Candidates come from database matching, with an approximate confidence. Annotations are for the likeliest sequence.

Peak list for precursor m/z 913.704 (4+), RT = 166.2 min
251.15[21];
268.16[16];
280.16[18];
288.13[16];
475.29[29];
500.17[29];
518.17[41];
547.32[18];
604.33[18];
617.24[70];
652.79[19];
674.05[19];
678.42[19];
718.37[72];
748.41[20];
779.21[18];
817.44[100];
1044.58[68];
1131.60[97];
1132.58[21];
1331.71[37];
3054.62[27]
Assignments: 475.29: y4 | 604.33: y5 | 718.37: y6 | 817.44: y7 | 1044.58: y9 | 1131.60: y10 | 1331.71: y12 | 518.17: b5 | 617.24: b6 | 500.17: b5-H2O | 268.16: int(PLG)
Candidate: ADDSEVPSLPLGLTGAFEDTSFASLSNLVNENTLK (90%)
Formula: C159H251N39O59
Calculated mass: 3650.7839 Da
Matched intensity: 73%
Bonds covered: 9 of 34
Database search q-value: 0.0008
Protein: ATP-dependent RNA helicase DDX18 (Ddx18, Q8K363)
Protein's organism: Mus musculus
Observed mass: 3650.787 Da

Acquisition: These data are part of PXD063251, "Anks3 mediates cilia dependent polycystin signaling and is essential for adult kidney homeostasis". Origin (species): Mus musculus. Experimental condition: strain: Pkd1 flox/flox; Pax8rtTA; TetOCre; material: primary kidney cell culture; extract: anti-Anks3 immunoprecipitate, 75 kDa gel band. Protein digestion was performed with trypsin. The mass spectrometer used for acquisition was Q Exactive Plus.